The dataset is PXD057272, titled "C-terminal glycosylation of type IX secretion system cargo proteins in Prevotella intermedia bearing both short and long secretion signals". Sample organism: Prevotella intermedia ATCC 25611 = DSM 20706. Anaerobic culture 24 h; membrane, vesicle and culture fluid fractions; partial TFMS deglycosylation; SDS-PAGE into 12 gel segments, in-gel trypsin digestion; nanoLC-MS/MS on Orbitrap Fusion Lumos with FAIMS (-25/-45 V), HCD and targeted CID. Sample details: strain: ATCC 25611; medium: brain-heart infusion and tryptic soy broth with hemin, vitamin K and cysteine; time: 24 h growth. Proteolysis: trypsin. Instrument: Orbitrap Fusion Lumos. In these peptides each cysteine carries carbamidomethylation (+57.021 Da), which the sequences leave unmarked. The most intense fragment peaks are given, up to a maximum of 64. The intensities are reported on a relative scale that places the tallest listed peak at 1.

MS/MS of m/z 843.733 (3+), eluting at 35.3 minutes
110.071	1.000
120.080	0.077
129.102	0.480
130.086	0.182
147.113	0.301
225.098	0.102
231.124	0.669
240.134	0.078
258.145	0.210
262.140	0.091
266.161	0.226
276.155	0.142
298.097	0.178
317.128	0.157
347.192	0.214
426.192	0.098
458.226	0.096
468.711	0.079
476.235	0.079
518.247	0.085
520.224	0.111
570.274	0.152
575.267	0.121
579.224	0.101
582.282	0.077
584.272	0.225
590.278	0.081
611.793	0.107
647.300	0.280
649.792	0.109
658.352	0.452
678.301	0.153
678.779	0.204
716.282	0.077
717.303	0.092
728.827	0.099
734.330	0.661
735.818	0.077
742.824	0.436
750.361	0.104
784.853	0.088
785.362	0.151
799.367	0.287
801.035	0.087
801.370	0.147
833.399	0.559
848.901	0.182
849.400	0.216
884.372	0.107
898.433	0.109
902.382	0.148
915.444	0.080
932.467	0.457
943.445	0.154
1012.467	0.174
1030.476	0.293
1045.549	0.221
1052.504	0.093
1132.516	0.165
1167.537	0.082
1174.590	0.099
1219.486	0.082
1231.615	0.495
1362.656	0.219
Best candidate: KHCGVFDVSHMGEIVVSGNEAEK
Probability: 0.99
Modifications: only the fixed ones | Chemical formula: C107H169N31O36S2 | Share of listed intensity explained: 78% | Bonds covered: 19 of 22 | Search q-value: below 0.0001 | Taxon: Prevotella intermedia | Residues the ladder does not order: G4-V5, F6-V8
Fragment ions: {"110.071": "Imm-H", "120.080": "Imm-F", "129.102": "y1-H2O", "130.086": "y1-NH3", "147.113": "y1", "225.098": "internal-SH", "258.145": "y2-H2O", "266.161": "b2", "276.155": "y2", "298.097": "internal-HC", "317.128": "internal-CGV", "347.192": "y3", "426.192": "b3", "458.226": "y4-H2O", "476.235": "y4", "575.267": "b10-H2O 2+", "582.282": "b5", "584.272": "b10 2+", "590.278": "y5", "647.300": "y6", "649.792": "b11 2+", "678.301": "b12 2+", "717.303": "y7-NH3", "734.330": "y7", "742.824": "b13 2+", "750.361": "y14 2+", "785.362": "y15-NH3 2+", "799.367": "b14 2+", "801.035": "y22 3+", "801.370": "y22 3+ M+1", "833.399": "y8", "848.901": "b15 2+", "849.400": "b15 2+ M+1", "898.433": "b16 2+", "915.444": "y9-NH3", "932.467": "y9", "943.445": "b8", "1012.467": "b9-H2O", "1030.476": "b9", "1045.549": "y10", "1052.504": "y20 2+", "1132.516": "y21 2+", "1167.537": "b10", "1174.590": "y11", "1231.615": "y12", "1362.656": "y13"}